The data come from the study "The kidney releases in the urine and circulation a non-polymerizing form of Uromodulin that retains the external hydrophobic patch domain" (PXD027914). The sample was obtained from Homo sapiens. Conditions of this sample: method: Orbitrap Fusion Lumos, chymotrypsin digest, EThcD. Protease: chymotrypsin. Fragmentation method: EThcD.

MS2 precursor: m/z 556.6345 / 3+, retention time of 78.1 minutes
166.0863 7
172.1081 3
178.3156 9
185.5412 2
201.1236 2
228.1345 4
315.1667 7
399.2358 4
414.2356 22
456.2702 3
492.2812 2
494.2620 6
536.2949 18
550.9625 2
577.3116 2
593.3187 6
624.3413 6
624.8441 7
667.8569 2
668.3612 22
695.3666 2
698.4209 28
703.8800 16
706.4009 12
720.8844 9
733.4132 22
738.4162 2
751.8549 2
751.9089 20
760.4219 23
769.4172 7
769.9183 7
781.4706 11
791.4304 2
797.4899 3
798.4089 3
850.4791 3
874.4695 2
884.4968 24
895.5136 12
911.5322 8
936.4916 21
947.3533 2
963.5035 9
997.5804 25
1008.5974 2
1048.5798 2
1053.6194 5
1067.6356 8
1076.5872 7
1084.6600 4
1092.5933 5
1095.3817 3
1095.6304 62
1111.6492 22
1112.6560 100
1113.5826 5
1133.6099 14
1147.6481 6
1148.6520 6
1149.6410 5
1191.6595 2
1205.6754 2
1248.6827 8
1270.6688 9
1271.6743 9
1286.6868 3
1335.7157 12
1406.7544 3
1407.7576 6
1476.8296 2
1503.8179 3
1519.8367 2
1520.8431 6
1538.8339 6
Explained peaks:
* 166.0863 = y1
* 494.2620 = y5
* 850.4791 = y8
* 1286.6868 = y12
* 720.8844 = y14²⁺
* 577.3116 = z6
* 733.4132 = z7
* 963.5035 = z9
* 1076.5872 = z10
* 1133.6099 = z11
* 1270.6688 = z12
* 769.4172 = z15²⁺
* 228.1345 = b2
* 695.3666 = b14²⁺
* 751.9089 = b15²⁺
* 399.2358 = c4
* 536.2949 = c5
* 706.4009 = c7
* 936.4916 = c9
* 1191.6595 = c11
* 1248.6827 = c12
* 624.8441 = c12²⁺
* 1335.7157 = c13
* 668.3612 = c13²⁺
* 1406.7544 = c14
* 703.8800 = c14²⁺
* 1519.8367 = c15
* 760.4219 = c15²⁺
* 1271.6743 = z12+H
* 1538.8339 = z15+H
* 550.9625 = p-NH3³⁺
* 315.1667 = internal-VGSA
* 769.9183 = z15²⁺ isotope
Proposed peptides:
1. NLPGHGLETRVGSALF - 0.99
Modifications: none
Mass error: +1.5 ppm
Matched intensity: 41%
Cleavages seen: 14 of 15
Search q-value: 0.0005
Protein's organism: Homo sapiens
Order not fixed by the main ion series: P3-G4